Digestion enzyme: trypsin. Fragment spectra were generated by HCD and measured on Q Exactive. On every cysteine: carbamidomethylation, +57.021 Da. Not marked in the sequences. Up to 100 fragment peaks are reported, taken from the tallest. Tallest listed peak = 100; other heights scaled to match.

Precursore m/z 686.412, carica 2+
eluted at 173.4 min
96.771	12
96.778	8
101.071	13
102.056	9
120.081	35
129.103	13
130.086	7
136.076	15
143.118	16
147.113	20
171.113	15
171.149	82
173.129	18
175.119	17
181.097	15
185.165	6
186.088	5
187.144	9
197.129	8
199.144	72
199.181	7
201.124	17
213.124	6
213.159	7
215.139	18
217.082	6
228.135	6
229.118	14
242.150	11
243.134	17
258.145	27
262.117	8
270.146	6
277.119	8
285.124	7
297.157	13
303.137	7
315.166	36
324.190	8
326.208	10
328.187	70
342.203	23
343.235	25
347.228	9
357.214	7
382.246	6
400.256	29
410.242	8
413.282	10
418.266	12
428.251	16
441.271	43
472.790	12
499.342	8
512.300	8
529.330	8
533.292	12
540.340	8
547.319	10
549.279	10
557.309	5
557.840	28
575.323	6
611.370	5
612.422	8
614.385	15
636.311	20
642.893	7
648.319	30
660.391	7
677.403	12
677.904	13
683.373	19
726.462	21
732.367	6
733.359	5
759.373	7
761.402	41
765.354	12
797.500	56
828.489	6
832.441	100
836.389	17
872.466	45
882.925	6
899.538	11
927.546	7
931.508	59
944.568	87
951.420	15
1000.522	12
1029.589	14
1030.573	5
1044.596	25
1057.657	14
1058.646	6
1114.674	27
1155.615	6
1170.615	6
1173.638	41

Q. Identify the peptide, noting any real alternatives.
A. SGLGLFANLRPVK [0.99]

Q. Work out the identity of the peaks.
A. {"immonium F": 120.08, "y1-H2O": 129.10, "y1-NH3": 130.09, "y1": 147.11, "internal GLG": 228.14, "b3": 258.15, "b4-H2O": 297.16, "b4": 315.17, "y3-NH3": 326.21, "y3": 343.24, "a5": 400.26, "b5-H2O": 410.24, "b5": 428.25, "y8 2+": 472.79, "y9 2+": 529.33, "b6-H2O": 557.31, "y10 2+": 557.84, "b6": 575.32, "y5": 612.42, "y11 2+": 614.39, "y12 2+": 642.89, "p-H2O 2+": 677.40, "p-NH3 2+": 677.90, "y6": 726.46, "y7": 797.50, "y8-NH3": 927.55, "y8": 944.57, "b10": 1029.59, "y9": 1057.66, "y10": 1114.67}

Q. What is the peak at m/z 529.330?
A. Peak at m/z 529.330, assigned y9 2+: the last 9 residues (LFANLRPVK), charge 2+.

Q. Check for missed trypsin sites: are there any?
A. None.

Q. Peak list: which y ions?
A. y1, y3, y5, y6, y7, y8, y9, y10, y11 and y12.